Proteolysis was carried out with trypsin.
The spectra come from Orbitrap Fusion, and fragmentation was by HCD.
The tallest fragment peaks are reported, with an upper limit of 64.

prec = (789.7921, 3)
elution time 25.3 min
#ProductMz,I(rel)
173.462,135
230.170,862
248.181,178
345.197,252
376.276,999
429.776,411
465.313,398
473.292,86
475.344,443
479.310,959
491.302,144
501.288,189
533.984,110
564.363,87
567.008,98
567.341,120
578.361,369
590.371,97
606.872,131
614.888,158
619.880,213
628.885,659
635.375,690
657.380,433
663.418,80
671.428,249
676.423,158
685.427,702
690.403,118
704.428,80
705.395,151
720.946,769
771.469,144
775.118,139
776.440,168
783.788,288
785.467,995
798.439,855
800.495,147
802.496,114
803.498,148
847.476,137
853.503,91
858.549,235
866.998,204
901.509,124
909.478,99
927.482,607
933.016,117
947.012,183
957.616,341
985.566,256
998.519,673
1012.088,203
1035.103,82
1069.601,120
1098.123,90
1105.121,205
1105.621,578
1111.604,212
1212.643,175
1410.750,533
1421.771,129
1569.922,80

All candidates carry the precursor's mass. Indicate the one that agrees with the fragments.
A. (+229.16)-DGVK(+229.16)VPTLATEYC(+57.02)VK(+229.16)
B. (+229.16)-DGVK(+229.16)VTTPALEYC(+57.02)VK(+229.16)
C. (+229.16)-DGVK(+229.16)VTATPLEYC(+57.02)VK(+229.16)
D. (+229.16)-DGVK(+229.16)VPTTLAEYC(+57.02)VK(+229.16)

D ((+229.16)-DGVK(+229.16)VPTTLAEYC(+57.02)VK(+229.16)). A count of matched b and y ions gives 20 for A, 20 for B, 18 for C and 24 for D.

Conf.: almost certain, 99%
Ion assignments: 376.276 [y1+] | 785.467 [b11++] | 479.310 [b5++] | 230.170 [whole tag] | 798.439 [y4+] | 720.946 [b10++] | 685.427 [b9++] | 635.375 [y3+] | 998.519 [y6+] | 628.885 [b8++] | 927.482 [y5+] | 1410.750 [y10+] | 475.344 [y2+] | 429.776 [b4++] | 578.361 [b7++] | 957.616 [b5+] | 783.788 [p-H2O+++] | 345.197 [b1+] | 858.549 [b4+] | 619.880 [b8-H2O++] | 1111.604 [y7+] | 866.998 [b12++] | 1012.088 [y14++] | 501.288 [b3+] | 947.012 [b13++] | 1212.643 [y8+] | 676.423 [b9-H2O++] | 909.478 [y5-H2O+] | 473.292 [a3+] | 1569.922 [b11+]